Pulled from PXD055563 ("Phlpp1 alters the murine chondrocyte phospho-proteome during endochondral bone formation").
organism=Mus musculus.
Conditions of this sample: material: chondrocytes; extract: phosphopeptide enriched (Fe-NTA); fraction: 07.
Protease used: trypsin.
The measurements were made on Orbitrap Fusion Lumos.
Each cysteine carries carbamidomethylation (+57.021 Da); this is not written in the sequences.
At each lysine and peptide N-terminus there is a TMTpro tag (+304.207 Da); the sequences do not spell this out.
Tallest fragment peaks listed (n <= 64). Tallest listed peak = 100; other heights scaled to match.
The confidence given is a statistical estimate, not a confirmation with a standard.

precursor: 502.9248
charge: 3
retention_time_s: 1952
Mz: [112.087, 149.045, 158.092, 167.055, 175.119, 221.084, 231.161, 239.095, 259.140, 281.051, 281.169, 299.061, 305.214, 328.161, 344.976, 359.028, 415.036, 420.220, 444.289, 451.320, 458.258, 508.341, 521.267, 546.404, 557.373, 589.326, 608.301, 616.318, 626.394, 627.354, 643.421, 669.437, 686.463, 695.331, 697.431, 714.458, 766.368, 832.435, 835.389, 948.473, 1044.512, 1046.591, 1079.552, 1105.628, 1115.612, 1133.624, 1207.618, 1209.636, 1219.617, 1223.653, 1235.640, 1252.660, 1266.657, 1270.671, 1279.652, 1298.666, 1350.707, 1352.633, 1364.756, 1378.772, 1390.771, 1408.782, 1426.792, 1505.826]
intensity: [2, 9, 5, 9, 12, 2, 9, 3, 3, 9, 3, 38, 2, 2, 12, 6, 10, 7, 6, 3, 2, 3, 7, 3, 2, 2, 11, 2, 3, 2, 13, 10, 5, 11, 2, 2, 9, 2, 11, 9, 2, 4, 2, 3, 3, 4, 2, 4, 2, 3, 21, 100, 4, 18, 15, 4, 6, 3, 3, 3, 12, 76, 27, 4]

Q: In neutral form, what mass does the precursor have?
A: Neutral mass = 3 × (m/z − 1.00728) = 1505.753 Da.

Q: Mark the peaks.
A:
643.421,b3-H3PO4
175.119,y1
695.331,y7
835.389,y9-H3PO4
608.301,y6
766.368,y8
231.161,b1²⁺
948.473,y10-H3PO4
521.267,y5
420.220,y4
158.092,y1-NH3
1133.624,b9-H3PO4
1046.591,b8-H3PO4
259.140,y2-NH3
546.404,a2
714.458,b4-H3PO4
305.214,whole tag
112.087,R-NH3 immonium
557.373,b2-NH3

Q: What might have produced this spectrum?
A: RLS[Phospho]ASSTGSTR
Probability: 99%
Next best: n/a

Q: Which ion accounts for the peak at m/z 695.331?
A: At m/z 695.331 the ion is y7, which denotes the last 7 residues (SSTGSTR), charge 1+.

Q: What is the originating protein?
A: Breast cancer anti-estrogen resistance protein 1 (Bcar1, Q61140), residues 430 to 440.

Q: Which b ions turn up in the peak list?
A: b1.